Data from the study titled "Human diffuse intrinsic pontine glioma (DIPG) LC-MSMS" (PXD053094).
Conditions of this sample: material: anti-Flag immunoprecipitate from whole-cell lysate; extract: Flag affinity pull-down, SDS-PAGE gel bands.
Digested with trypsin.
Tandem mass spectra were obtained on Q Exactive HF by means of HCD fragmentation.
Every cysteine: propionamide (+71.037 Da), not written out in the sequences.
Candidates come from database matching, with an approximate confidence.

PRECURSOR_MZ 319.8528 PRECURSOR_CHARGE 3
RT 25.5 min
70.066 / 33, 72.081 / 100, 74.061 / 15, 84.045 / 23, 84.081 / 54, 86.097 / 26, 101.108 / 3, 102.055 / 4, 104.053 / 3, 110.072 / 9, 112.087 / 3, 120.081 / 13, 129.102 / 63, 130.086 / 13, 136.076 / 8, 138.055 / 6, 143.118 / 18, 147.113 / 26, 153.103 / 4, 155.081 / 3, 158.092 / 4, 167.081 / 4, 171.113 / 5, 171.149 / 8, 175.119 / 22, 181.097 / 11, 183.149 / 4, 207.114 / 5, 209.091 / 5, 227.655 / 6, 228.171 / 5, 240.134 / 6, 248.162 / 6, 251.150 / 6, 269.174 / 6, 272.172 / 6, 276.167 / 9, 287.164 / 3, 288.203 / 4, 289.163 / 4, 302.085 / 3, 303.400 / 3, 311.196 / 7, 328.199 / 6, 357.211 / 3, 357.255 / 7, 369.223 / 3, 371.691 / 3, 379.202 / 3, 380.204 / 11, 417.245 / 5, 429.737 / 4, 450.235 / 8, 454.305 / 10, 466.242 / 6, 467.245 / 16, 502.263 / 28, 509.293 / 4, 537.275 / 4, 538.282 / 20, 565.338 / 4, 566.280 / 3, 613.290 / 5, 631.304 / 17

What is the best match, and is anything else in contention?
VVKEPETR, probability 0.99

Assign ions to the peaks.
70.066  imm. P
72.081  imm. V
74.061  imm. T
84.045  imm. E-H2O
84.081  imm. K-NH3
101.108  imm. K
102.055  imm. E
112.087  imm. R-NH3
158.092  y1-NH3
171.149  a2
175.119  y1
276.167  y2
357.211  internal VKE
371.691  y6-NH3++
380.204  y6++
429.737  y7++
502.263  y4
613.290  y5-H2O
631.304  y5

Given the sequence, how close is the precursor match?
By calculation the m/z is 319.8503, which means an error of +7.8 ppm.